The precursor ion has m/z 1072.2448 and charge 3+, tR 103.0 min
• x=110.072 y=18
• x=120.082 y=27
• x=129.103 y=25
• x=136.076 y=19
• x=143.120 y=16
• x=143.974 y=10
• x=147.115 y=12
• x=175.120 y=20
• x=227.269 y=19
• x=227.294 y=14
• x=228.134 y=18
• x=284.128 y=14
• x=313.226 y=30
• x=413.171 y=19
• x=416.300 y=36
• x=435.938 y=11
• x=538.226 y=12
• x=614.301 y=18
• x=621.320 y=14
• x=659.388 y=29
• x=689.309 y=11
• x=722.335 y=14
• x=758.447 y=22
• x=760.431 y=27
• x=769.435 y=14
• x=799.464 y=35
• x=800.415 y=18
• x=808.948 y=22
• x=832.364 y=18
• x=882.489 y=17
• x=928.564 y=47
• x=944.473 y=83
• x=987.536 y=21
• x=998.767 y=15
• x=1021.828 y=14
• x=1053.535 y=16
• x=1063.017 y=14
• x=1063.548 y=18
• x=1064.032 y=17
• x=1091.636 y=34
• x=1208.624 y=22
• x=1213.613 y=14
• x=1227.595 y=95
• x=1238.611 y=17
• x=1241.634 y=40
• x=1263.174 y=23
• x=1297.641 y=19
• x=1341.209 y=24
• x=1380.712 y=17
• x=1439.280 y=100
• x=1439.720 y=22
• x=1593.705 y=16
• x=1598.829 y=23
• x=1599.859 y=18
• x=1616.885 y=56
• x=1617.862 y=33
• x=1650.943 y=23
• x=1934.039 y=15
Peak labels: 175.120: y1, 416.300: y3, 659.388: y6, 758.447: y7, 928.564: y9, 1091.636: y10, 1616.885: y15, 808.948: y15++, 882.489: y16++, 987.536: y18++, 1208.624: y22++, 799.464: b7, 1241.634: b11, 621.320: b11++, 1598.829: b14, 1599.859: y15-NH3, 800.415: y15-NH3++, 1053.535: b19-H2O++, 228.134: internal-VGA, 284.128: internal-PAD, 413.171: internal-PADE, 120.082: imm F, 136.076: imm Y
Potential peptides: {"KLDVTIEPSEEPLFPADELYGIVGAN[+0.9840]LKR": "90%"}
Modified residues: deamidation on N26
Molecular formula: C146H232N34O47
Share of listed intensity explained: 41%
Protein match: Methylcrotonoyl-CoA carboxylase beta chain, mitochondrial (MCCC2, Q9HCC0)
Precursor neutral mass: 3213.713 Da

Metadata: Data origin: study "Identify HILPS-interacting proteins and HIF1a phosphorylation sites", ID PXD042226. Species: Homo sapiens. Conditions of this sample: material: RNA pull-down eluate; treatment: bait: biotinylated sense HILPS RNA. Cleaved with trypsin. Note that the data were acquired on Q Exactive with HCD fragmentation.